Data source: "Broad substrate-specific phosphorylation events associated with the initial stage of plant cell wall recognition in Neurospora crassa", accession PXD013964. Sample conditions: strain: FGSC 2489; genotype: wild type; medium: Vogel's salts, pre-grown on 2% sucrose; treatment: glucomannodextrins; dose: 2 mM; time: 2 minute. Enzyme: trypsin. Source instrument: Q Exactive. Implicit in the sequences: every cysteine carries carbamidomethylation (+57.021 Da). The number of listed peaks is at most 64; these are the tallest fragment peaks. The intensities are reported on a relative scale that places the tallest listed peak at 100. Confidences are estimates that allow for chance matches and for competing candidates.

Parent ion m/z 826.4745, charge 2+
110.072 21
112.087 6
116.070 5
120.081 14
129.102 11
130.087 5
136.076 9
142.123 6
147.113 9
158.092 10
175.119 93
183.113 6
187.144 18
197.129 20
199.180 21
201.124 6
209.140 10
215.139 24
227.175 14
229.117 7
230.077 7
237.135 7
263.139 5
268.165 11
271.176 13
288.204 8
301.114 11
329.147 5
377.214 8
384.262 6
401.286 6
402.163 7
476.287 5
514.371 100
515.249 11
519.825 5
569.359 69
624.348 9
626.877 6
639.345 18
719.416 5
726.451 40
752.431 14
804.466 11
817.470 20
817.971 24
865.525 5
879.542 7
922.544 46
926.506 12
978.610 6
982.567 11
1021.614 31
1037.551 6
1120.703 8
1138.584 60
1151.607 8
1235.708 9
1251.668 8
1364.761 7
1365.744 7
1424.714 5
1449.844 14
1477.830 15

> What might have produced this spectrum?
LTANDVVGRPDLLLR
ID confidence: high

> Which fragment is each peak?
| m/z | ion |
|---|---|
| 514.371 | y4 |
| 175.119 | y1 |
| 569.359 | y10++ |
| 1138.584 | b11 |
| 922.544 | y8-NH3 |
| 726.451 | y6 |
| 1021.614 | y9-NH3 |
| 817.971 | prec-NH3++ |
| 215.139 | b2 |
| 199.180 | internal LL-CO |
| 197.129 | b2-H2O |
| 817.470 | prec-H2O++ |
| 187.144 | a2 |
| 1477.830 | b14 |
| 1449.844 | a14 |
| 227.175 | internal LL |
| 271.176 | y2-NH3 |
| 926.506 | b9 |
| 268.165 | b3-H2O |
| 515.249 | b5 |
| 301.114 | internal AND |
| 158.092 | y1-NH3 |
| 1235.708 | y11-NH3 |
| 1251.668 | b12 |
| 288.204 | y2 |
| 402.163 | internal TAND |
| 230.077 | internal ND |
| 1364.761 | b13 |
| 229.117 | internal DL |
| 626.877 | y11++ |
| 112.087 | imm. R-NH3 |
| 201.124 | internal DL-CO |
| 401.286 | y3 |
| 384.262 | y3-NH3 |
| 719.416 | y13++ |
| 865.525 | y7-NH3 |
| 329.147 | internal NDV |
| 519.825 | y9++ |

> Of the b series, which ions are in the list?
b2, b5, b9, b11, b12, b13 and b14.

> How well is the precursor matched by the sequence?
The error is -4.4 ppm, given a calculated m/z of 826.4781.

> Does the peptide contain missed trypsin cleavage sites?
Count: 0.